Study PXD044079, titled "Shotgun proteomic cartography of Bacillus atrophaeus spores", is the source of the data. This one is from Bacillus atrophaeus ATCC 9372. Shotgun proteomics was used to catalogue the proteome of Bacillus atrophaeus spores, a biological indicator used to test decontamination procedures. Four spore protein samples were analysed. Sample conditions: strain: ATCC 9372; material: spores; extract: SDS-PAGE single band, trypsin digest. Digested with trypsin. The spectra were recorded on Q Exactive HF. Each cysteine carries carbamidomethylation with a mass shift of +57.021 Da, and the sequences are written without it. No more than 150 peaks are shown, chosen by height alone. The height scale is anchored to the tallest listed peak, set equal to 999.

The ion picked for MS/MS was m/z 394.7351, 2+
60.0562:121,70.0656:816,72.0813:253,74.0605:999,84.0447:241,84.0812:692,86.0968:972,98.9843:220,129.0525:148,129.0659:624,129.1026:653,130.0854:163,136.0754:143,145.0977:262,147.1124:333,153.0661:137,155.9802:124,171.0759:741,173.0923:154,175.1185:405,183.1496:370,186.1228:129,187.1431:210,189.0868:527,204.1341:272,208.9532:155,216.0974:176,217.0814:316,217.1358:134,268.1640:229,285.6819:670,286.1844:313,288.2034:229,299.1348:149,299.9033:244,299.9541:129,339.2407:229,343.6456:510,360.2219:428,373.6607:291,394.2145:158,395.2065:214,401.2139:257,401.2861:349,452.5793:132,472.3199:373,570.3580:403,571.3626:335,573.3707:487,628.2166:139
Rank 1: TNTALLR 99%
PTMs: none
Molecular formula: C33H61N11O11
Calculated monoisotopic mass: 787.4552 Da
Error: +0.6 ppm
Intensity explained: 25%
Cleavages seen: 5 of 6
Protein's organism: Bacillus atrophaeus
Residues the ladder does not order: T1-N2
Fragment ions:
m/z 74.0605: a1
m/z 86.0968: imm L/I
m/z 573.3707: y5
m/z 175.1185: y1
m/z 472.3199: y4
m/z 401.2861: y3
m/z 288.2034: y2
m/z 216.0974: b2
m/z 299.1348: b3-H2O